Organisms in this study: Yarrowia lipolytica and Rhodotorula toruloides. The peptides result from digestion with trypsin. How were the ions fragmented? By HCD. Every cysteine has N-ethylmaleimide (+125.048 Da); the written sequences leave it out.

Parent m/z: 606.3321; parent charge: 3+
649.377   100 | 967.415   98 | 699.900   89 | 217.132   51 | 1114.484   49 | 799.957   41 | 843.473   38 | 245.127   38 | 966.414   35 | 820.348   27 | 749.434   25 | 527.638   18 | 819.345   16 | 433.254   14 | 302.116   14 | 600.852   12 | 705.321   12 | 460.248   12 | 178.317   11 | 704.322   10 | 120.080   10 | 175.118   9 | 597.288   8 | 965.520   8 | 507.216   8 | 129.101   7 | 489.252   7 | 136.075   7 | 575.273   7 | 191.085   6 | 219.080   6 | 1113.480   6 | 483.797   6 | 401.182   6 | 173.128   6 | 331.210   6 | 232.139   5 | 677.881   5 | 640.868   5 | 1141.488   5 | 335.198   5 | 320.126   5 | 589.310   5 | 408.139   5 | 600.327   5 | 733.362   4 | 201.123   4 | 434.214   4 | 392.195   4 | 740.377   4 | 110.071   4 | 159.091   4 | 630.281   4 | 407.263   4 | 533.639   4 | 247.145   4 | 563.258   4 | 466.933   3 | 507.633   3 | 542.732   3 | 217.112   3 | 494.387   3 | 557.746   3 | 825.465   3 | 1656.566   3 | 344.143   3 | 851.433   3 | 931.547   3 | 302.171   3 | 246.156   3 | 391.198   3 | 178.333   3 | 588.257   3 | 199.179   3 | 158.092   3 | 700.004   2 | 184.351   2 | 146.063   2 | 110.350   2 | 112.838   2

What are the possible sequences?
1) MSTVTPPHPRPQLTVR [very strong, 99%]

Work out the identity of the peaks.
110.071 = Imm-H, 158.092 = y1-NH3, 175.118 = y1, 191.085 = a2, 219.080 = b2, 302.116 = b3-H2O, 302.171 = internal-TVT, 320.126 = b3, 401.182 = b4-H2O, 483.797 = y8++, 533.639 = y14+++, 600.327 = p-H2O+++, 600.852 = y10++, 640.868 = y11-NH3++, 649.377 = y11++, 699.900 = y12++, 749.434 = y13++, 799.957 = y14++, 843.473 = y15++